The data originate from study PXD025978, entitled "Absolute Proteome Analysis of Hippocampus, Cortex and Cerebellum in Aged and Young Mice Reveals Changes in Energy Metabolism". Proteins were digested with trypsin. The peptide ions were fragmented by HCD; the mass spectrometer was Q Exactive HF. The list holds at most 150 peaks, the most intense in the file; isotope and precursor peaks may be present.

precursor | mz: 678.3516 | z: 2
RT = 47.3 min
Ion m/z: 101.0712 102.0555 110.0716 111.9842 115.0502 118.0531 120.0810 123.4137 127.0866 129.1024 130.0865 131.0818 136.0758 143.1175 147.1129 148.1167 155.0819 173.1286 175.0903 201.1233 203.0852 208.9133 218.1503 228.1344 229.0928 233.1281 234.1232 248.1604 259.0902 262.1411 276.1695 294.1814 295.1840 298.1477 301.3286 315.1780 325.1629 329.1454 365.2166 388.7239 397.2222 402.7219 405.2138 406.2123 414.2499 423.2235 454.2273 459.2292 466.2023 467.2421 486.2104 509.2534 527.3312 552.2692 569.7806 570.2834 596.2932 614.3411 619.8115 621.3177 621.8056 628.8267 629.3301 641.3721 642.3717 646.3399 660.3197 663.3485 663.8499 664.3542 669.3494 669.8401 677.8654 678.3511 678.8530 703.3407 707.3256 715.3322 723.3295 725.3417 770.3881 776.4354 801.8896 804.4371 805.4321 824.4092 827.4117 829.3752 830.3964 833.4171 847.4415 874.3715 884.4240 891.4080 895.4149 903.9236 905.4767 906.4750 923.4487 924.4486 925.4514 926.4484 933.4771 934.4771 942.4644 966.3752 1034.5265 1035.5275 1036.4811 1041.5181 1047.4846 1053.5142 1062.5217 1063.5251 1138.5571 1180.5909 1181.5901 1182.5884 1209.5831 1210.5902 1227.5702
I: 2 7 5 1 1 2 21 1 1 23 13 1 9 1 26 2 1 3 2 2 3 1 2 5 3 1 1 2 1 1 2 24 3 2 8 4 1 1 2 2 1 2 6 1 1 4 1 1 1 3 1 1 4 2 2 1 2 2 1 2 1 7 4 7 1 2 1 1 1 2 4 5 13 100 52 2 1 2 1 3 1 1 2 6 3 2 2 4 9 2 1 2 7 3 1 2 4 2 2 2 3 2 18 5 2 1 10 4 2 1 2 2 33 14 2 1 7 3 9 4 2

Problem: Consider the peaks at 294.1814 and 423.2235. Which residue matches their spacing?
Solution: The spacing of 129.0421 matches glutamate (E), whose residue mass is 129.0426.

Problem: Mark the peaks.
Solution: 147.1129: y1 +K; 294.1814: y2 +F; 423.2235: y3 +E; 552.2692: y4 +E; 715.3322: y5 +Y; 829.3752: y6 +N; 942.4644: y7 +I; 1041.5181: y8 +V; 315.1780: b3 +SAR; 414.2499: b4 +V; 527.3312: b5 +I; 641.3721: b6 +N; 804.4371: b7 +Y; 402.7219: b7++; 933.4771: b8 +E; 467.2421: b8++; 1062.5217: b9 +E; 1209.5831: b10 +F; 129.1024: y1-H2O; 130.0865: y1-NH3; 276.1695: y2-H2O; 405.2138: y3-H2O; 1180.5909: y9-NH3; 298.1477: b3-NH3; 397.2222: b4-NH3; 596.2932: b10-H2O++; 131.0818: a2; 1034.5265: a9; 1181.5901: a10; 669.3494: parent-H2O++; 669.8401: parent-NH3++; 678.3511: parent++; 228.1344: IN internal; 259.0902: EE internal; 102.0555: E immonium; 120.0810: F immonium; 136.0758: Y immonium; 148.1167: y1 isotope; 295.1840: y2 isotope; 642.3717: b6 isotope; 678.8530: parent++ isotope; 934.4771: b8 isotope; 1035.5275: a9 isotope; 1063.5251: b9 isotope; 1182.5884: a10 isotope; 1210.5902: b10 isotope

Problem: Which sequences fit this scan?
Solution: SARVINYEEFK
P(correct): 0.99

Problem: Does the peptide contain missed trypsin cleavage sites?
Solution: Count: 1. Location: after R3.

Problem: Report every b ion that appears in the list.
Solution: b3, b4, b5, b6, b7, b8, b9 and b10.

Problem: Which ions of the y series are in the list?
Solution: y1, y2, y3, y4, y5, y6, y7 and y8.

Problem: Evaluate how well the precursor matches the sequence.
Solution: theoretical_mz=678.3513; error=+0.4 ppm.